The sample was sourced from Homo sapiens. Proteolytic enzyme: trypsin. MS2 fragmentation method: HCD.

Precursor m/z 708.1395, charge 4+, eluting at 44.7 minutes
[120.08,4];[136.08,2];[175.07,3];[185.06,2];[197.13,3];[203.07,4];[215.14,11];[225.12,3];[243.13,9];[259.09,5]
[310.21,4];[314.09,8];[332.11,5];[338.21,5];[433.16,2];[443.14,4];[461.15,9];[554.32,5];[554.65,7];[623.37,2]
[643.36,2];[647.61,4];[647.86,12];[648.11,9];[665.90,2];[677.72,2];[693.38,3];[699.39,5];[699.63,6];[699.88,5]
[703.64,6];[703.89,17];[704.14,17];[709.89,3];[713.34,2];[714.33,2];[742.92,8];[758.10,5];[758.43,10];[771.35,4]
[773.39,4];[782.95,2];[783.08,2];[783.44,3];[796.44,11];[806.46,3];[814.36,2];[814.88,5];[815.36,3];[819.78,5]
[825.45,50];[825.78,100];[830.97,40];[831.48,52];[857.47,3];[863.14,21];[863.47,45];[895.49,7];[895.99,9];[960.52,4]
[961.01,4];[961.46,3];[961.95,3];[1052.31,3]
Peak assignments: 693.38 -> y11^2, 742.92 -> y12^2 +V, 758.10 -> y18^3, 796.44 -> y19^3 +D, 825.45 -> y20^3 +S, 863.14 -> y21^3 +I, 647.61 -> y21^4, 243.13 -> b2 +EL, 225.12 -> b2-H2O, 338.21 -> b3-H2O, 215.14 -> a2, 703.64 -> precursor-H2O^4, 703.89 -> precursor-NH3^4, 136.08 -> Imm-Y, 647.86 -> y21^4+i, 648.11 -> y21^4+2i, 704.14 -> precursor-NH3^4+i, 758.43 -> y18^3+i, 825.78 -> y20^3+i, 863.47 -> y21^3+i
First choice: ELISDNQYRLIVNVNDLRRKNEK (90%)
Molecular formula: C121H205N39O39 | Calculated mass: 2828.5257 Da | Cleavages seen: 6 of 22 | Protein: DNA replication licensing factor MCM3 (MCM3, P25205) | Residues: 38-60 | Species: Homo sapiens | Residues the ladder does not order: E1-L2, N6-I11, N13-K23